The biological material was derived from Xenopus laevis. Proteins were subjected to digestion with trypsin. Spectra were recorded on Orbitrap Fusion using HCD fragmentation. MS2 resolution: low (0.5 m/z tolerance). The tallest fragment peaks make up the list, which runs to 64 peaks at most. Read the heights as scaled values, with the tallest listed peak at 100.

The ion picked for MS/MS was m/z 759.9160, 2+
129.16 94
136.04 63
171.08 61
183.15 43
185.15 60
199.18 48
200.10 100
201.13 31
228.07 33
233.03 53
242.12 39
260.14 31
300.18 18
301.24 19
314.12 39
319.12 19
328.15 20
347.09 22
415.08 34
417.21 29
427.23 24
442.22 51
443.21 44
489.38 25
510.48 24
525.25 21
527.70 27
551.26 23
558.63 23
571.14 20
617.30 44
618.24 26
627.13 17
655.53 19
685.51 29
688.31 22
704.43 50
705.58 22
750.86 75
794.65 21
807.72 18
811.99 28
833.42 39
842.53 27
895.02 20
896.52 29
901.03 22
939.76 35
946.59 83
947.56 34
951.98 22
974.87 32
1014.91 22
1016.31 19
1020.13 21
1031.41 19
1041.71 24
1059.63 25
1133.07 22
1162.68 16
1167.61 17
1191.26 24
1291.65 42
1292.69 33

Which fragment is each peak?
260.14 y2 +LK
617.30 y5 +PLF
704.43 y6 +S
833.42 y7 +E
417.21 y7++
946.59 y8 +I
1059.63 y9 +I
1291.65 y11 +CE
228.07 b2 +QV
242.12 y2-H2O
314.12 b3-NH3
442.22 b4-H2O
200.10 a2
750.86 precursor-H2O++
705.58 y6 13C
947.56 y8 13C
1292.69 y11 13C

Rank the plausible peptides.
{"QVCEIIESPLFLK": "99%"}

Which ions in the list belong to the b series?
b2.

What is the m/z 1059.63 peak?
What appears at m/z 1059.63 is y9, namely the last 9 residues (IIESPLFLK), charge 1+.

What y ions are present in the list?
y2, y5, y6, y7, y8, y9 and y11.

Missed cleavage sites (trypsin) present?
Missed cleavages: none.